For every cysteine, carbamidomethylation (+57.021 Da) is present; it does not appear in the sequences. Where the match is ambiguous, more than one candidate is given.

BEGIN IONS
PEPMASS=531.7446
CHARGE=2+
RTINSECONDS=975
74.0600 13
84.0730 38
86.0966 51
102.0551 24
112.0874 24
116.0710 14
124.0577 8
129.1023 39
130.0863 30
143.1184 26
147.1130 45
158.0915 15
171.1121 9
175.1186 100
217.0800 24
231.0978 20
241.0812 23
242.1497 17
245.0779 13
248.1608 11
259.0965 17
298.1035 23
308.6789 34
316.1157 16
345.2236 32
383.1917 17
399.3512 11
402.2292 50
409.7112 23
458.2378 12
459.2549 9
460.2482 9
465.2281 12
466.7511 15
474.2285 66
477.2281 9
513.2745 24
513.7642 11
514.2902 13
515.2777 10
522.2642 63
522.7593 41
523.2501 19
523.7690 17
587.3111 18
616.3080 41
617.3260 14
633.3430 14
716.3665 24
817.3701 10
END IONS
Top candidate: DESDRDGLR
Match probability: 98%
Modified residues: none | Formula: C40H67N15O19 | Calculated mass: 1061.4738 Da | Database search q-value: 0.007 | From protein: DNA topoisomerase 4 subunit A (parC, P72525) | Organism: Streptococcus pneumoniae | Precursor neutral mass: 1061.475 Da
Fragment matches:
imm. L/I: 86.0966
imm. E: 102.0551
imm. R-NH3: 112.0874
y1-NH3: 158.0915
y1: 175.1186
a2: 217.0800
b2: 245.0779
y5++: 308.6789
y3: 345.2236
y7++: 409.7112
y4: 460.2482
y8-H2O++: 465.2281
y8++: 474.2285

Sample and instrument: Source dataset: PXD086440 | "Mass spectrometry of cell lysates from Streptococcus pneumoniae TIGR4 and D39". The study covers Streptococcus pneumoniae TIGR4 and Streptococcus pneumoniae D39. Conditions of this sample: strain: D39; genotype: wild type; material: cell lysate; extract: size-exclusion fractions 4-5, >10 kDa, SDS-PAGE band. Enzyme: trypsin. Recorded on Q Exactive HF.